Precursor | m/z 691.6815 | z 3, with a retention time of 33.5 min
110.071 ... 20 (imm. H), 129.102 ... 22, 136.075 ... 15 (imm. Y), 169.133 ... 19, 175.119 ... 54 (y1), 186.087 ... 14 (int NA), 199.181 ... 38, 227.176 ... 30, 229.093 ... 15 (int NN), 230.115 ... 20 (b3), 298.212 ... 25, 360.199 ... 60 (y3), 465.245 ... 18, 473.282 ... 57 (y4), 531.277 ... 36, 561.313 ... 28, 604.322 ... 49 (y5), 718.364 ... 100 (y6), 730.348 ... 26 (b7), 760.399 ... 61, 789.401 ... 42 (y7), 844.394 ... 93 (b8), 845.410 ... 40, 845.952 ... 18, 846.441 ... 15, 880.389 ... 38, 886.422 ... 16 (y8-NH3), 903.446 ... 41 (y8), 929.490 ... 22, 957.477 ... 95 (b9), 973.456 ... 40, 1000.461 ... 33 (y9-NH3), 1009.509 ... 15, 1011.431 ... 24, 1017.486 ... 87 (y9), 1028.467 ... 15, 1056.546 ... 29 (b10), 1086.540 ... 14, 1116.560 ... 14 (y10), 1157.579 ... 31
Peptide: GATLSHYNIVNNANMIGQR
Confidence in the match: 0.99
Modified residues: none | Formula: C87H141N29O28S | Theoretical neutral mass: 2072.0222 Da | Matched intensity: 62% | Backbone bonds with an ion: 12 of 18 | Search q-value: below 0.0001 | Species: Bos taurus | Neutral mass: 2072.023 Da | Order not shown by the fragments: G1-T3, L4-Y7, G17-Q18
Apparently also in the isolation window: LIAINVNDPEASK/2 at m/z 692.38, with 227.18 (b2), 298.21 (b3), 531.28 (y5), 973.46 (y9), 1086.54 (y10), 1157.58 (y11)

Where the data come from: The sample analysed here came from Bos taurus. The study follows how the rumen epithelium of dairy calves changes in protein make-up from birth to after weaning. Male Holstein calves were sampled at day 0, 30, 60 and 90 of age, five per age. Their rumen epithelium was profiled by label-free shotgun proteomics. Experimental condition: strain: Holstein; material: rumen epithelium. Protease for the digest: trypsin. Note that the data were acquired on Q Exactive HF with HCD fragmentation.